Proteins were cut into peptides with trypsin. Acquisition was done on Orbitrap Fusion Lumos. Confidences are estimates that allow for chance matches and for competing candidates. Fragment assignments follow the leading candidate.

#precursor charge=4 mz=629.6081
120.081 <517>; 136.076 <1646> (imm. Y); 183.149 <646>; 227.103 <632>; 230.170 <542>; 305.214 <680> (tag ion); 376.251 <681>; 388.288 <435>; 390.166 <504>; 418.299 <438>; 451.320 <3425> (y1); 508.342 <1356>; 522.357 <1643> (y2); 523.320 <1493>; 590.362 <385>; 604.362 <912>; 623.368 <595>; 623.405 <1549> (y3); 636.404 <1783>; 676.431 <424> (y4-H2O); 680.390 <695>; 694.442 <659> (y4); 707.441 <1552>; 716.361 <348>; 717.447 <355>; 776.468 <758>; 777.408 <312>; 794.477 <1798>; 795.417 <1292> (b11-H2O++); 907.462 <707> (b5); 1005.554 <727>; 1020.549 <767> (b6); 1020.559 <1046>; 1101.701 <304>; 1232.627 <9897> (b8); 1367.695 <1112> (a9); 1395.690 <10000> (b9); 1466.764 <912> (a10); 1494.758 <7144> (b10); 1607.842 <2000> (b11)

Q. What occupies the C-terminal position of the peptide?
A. The residue is lysine (K).

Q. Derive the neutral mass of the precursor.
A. The calculation (m/z − 1.00728) × 4 returns 2514.403 Da.

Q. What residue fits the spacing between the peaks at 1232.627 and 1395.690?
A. Taking the difference yields 163.063, in agreement with tyrosine (Y), residue mass 163.063.

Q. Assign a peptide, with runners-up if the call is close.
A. (tmtpro)-RDAMELPDYVLLTATAK(tmtpro), 99%

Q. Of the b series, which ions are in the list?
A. b5, b6, b8, b9, b10 and b11.

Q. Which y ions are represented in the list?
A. y1, y2, y3 and y4.

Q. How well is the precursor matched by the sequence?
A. Calculated m/z 629.6076 implies an error of +0.8 ppm.

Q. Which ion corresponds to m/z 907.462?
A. That peak, m/z 907.462, is b5: the first 5 residues (RDAME), charge 1+.